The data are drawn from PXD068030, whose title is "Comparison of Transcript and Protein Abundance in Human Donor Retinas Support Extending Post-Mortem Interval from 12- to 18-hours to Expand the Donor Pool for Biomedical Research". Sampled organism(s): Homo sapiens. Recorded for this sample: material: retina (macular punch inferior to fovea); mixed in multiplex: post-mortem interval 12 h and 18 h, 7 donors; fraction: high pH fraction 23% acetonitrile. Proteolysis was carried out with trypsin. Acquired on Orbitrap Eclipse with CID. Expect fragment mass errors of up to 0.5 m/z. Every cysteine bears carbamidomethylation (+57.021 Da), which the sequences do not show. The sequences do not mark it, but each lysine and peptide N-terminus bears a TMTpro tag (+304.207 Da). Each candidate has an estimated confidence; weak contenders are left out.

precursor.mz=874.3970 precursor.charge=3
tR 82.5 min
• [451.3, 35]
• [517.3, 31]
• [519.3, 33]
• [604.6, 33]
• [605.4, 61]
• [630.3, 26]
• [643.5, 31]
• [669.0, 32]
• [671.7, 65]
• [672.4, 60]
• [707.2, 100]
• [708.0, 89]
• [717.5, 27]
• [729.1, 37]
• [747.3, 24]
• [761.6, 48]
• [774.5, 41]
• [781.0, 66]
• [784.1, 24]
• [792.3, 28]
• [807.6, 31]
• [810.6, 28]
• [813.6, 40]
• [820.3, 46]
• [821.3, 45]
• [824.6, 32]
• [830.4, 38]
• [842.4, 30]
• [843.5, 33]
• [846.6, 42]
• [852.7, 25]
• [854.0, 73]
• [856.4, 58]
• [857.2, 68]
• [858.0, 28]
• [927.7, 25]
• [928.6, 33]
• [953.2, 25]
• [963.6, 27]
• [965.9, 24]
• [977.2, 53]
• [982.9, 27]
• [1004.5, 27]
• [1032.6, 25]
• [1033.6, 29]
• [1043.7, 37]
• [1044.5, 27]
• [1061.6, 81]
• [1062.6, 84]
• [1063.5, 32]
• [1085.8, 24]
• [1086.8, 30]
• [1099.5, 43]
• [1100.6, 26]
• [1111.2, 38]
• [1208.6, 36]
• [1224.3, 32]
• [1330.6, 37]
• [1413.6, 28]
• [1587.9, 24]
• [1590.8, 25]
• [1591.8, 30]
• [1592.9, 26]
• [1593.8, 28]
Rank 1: M(+15.99)CINMEWGAFGDDGSLNDIR
Posterior probability: 60%
Could also be: MCINM(+15.99)EWGAFGDDGSLNDIR, probability 40%
Protein match: Hexokinase-2 (HK2, P52789)
Location: 255-274
Precursor neutral mass: 2620.169 Da
Interpreted peaks (top candidate): 517.3 y4; 630.3 y5; 669.0 y13++; 717.5 y6; 774.5 y7; 781.0 b10++; 953.2 b14++; 1004.5 y9; 1061.6 y10; 1085.8 y19++; 1099.5 b6; 1100.6 b6 13C; 1208.6 y11; 1224.3 b19++; 1413.6 b9